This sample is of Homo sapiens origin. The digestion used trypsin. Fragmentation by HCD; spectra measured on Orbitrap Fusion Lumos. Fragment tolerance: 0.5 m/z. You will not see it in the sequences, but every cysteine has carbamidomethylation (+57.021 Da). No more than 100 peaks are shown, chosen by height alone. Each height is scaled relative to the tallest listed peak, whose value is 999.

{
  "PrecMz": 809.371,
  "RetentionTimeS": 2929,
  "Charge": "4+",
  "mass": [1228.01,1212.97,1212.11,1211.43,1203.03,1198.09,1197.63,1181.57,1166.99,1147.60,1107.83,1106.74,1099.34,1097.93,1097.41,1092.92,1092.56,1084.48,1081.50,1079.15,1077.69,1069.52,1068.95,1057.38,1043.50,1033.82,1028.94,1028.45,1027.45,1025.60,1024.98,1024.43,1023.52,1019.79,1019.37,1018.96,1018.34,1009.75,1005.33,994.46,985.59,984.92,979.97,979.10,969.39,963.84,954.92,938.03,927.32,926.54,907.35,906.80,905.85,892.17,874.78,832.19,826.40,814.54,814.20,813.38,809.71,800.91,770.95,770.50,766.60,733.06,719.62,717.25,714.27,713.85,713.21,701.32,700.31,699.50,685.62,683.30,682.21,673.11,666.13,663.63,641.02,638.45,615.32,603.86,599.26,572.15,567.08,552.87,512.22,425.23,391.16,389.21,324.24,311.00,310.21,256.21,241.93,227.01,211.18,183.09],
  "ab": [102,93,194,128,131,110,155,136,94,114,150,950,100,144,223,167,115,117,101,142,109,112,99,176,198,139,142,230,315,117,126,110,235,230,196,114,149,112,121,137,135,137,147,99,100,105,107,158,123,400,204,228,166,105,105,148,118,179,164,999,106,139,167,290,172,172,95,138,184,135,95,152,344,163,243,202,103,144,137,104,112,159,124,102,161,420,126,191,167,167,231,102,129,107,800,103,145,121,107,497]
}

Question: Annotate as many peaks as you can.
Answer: 310.21 -> y2 +YK; 425.23 -> y3 +D; 572.15 -> y4 +F; 700.31 -> y5 +Q; 813.38 -> y6 +L; 926.54 -> y7 +L; 1023.52 -> y8 +P; 1181.57 -> y10 +TG; 615.32 -> b11^2; 1027.45 -> b18^2; 1106.74 -> b20^2 +TG; 683.30 -> y5-NH3; 599.26 -> b6-NH3; 701.32 -> y5 isotope; 814.20 -> y6 isotope; 1024.43 -> y8 isotope

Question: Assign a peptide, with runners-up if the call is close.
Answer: {"KDGLSDERGRDDCGTFEDTGPLLQFDYK": 0.99}